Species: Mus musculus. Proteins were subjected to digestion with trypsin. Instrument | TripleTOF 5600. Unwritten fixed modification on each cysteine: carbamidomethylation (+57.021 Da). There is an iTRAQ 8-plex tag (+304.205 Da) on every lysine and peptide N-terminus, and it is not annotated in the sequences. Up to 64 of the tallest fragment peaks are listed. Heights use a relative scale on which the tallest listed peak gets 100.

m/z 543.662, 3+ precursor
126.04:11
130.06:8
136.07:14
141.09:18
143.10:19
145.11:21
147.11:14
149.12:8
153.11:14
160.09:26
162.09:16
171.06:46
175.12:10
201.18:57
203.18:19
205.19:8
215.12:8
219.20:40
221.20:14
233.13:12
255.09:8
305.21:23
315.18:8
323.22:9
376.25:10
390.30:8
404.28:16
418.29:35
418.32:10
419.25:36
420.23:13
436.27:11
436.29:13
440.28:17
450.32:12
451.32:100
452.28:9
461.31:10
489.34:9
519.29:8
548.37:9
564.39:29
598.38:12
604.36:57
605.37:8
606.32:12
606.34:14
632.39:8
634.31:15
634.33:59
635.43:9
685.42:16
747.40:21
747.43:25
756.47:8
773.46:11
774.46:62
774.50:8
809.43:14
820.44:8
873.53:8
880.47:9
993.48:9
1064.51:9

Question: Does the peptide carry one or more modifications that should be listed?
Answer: No modifications to list.

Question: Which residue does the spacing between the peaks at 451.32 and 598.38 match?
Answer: With a residue mass of 147.07, phenylalanine (F) matches the gap of 147.06.

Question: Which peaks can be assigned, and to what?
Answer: 451.32 (y1), 598.38 (y2), 685.42 (y3), 756.47 (y4), 606.34 (y9 2+), 418.29 (b1), 489.34 (b2), 604.36 (b3), 774.46 (b5), 873.53 (b6), 419.25 (y5-H2O 2+), 390.30 (a1), 305.21 (cleaved tag)

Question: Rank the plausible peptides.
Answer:
1. IADLGVASFK (almost certain)

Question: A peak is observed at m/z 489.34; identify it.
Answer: The peak at m/z 489.34 is b2: the first 2 residues (IA), charge 1+.